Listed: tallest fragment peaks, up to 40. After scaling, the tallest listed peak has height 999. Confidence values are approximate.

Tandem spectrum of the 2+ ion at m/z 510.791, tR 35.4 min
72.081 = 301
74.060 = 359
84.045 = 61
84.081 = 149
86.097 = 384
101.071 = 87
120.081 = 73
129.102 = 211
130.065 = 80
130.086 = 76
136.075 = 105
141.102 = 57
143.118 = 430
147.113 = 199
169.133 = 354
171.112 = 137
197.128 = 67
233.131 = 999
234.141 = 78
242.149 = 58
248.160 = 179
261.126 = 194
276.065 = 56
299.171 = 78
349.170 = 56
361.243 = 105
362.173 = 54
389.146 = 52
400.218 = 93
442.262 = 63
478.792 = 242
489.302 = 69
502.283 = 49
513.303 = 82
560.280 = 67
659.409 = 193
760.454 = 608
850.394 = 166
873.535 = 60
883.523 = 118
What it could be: {"LM[Oxidation]SALTQLK": "90%"}
PTMs: oxidation on M2
Monoisotopic mass: 1019.5685 Da
Matched intensity: 55%
Backbone bonds with an ion: 3 of 8
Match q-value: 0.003
Protein's organism: Homo sapiens
Interpreted peaks: 233.13 a2; 760.45 y7; 86.10 L/I immonium; 74.06 T immonium; 478.79 p-CH4SO(2+); 129.10 y1-H2O; 147.11 y1; 261.13 b2; 84.08 K-NH3 immonium; 101.07 Q immonium; 130.09 y1-NH3; 489.30 y4; 197.13 b2-CH4SO; 84.05 Q-NH3 immonium; 502.28 p-NH3(2+)

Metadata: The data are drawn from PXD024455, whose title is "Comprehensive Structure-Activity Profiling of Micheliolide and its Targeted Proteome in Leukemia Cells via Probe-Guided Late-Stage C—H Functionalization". In terms of species, the sample is from Homo sapiens. Conditions of this sample: strain: M9-ENL1; material: cell lysate; extract: neutravidin pull-down with biotinylated micheliolide probe. Digested with trypsin. Precursors were fragmented using HCD; instrument: Q Exactive Plus.